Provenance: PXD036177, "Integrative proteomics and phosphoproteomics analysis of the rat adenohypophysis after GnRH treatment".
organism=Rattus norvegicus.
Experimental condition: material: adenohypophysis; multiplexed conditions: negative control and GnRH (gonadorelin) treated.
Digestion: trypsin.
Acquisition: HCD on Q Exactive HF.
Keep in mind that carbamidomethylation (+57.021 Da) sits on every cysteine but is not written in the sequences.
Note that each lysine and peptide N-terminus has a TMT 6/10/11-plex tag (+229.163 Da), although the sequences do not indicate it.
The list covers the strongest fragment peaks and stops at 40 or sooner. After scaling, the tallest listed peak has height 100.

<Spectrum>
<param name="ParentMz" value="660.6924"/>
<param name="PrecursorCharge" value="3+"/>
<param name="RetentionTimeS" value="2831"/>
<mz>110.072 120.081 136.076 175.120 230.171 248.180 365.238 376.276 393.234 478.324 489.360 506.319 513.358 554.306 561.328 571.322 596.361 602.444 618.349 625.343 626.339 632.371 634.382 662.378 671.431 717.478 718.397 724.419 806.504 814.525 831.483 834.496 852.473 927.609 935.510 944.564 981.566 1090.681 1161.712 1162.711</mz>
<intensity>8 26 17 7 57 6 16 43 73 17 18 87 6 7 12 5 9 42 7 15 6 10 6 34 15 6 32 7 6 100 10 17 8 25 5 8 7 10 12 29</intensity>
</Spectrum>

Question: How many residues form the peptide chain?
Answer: It contains 15 residues.

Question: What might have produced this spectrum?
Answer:
1. ALVTGYFM(+15.99)QVAHLER [99%]

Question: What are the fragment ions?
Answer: 110.072 [imm. H], 120.081 [imm. F], 136.076 [imm. Y], 175.120 [y(1)+], 230.171 [cleaved tag], 513.358 [b(3)+], 554.306 [y(4)+], 625.343 [y(5)+], 671.431 [b(5)+], 724.419 [y(6)+], 806.504 [a(6)+], 834.496 [b(6)+], 852.473 [y(7)+], 935.510 [y(8)-CH4SO+], 981.566 [b(7)+]
Probably co-isolated: YLPDIIK/2 at m/z 660.42, with 376.276 [y(1)+], 489.360 [y(2)+], 506.319 [b(2)+], 602.444 [y(3)+], 717.478 [y(4)+], 718.397 [b(4)+], 814.525 [y(5)+], 831.483 [b(5)+], 927.609 [y(6)+], 944.564 [b(6)+]